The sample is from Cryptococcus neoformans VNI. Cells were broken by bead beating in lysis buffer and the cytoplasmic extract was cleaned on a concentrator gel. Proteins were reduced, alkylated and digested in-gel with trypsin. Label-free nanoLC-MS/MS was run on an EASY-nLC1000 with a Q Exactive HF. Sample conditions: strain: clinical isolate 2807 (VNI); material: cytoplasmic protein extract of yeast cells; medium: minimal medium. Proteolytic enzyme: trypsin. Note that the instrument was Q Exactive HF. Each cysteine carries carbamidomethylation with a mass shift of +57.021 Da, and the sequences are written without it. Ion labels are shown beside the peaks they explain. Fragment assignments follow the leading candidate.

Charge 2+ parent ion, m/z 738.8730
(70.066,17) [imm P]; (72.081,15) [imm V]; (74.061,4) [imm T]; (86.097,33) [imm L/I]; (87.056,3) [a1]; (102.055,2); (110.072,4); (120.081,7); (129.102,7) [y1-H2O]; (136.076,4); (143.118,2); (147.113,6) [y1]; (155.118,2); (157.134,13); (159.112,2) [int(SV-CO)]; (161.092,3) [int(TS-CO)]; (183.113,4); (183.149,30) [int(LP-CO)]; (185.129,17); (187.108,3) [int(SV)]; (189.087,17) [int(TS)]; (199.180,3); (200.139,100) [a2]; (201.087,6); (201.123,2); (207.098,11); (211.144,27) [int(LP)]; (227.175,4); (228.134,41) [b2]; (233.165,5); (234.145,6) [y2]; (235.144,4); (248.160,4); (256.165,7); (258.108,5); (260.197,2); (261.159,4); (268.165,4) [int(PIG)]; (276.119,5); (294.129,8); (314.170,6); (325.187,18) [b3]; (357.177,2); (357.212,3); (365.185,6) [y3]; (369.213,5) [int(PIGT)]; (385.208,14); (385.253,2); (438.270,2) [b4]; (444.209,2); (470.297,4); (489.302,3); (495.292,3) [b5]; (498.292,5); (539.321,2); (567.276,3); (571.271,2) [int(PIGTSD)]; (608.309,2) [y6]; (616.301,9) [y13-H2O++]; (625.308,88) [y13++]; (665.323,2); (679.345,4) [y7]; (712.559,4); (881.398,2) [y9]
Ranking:
#1 NLPIGTSDAGSVMSK (99%)
Molecular formula: C61H105N17O23S
Calculated monoisotopic mass: 1475.7290 Da
Mass error: +1.7 ppm
Order not shown by the fragments: N1-L2, S7-D8, G10-V12